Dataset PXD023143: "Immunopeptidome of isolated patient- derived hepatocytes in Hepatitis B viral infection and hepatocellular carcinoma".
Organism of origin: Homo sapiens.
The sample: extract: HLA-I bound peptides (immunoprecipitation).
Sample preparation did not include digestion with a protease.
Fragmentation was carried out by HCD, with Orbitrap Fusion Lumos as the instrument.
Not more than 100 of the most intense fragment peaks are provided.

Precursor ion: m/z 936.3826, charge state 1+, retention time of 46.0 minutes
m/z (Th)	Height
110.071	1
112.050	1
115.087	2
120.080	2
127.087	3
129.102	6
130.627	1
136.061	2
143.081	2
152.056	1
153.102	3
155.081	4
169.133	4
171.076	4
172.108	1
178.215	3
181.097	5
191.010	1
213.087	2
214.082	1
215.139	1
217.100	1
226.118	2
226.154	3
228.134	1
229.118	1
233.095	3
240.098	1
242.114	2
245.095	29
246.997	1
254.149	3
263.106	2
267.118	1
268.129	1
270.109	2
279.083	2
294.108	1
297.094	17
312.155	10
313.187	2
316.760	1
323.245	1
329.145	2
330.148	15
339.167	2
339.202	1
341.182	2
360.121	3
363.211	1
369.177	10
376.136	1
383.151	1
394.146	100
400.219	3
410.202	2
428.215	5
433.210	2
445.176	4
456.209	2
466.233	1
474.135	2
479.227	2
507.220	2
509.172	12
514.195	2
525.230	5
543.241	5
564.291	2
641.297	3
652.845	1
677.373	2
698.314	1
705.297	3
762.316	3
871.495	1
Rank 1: SSGPVDPMM[Oxidation] (low); or SSGPVDPM[Oxidation]M (low)
Protein: Maspardin (SPG21, Q9NZD8); Residues: 169-177
Interpreted peaks (first sequence):
297.094 → y2
394.146 → y3
509.172 → y4
705.297 → y6
762.316 → y7
329.145 → b4
428.215 → b5
543.241 → b6
233.095 → y2-CH4SO
279.083 → y2-H2O
330.148 → y3-CH4SO
376.136 → y3-H2O
445.176 → y4-CH4SO
641.297 → y6-CH4SO
698.314 → y7-CH4SO
410.202 → b5-H2O
525.230 → b6-H2O
400.219 → a5
127.087 → GP-CO internal
155.081 → GP internal
213.087 → DP internal
242.114 → SGP internal
254.149 → GPV internal
312.155 → PVD internal
341.182 → SGPV internal
369.177 → GPVD internal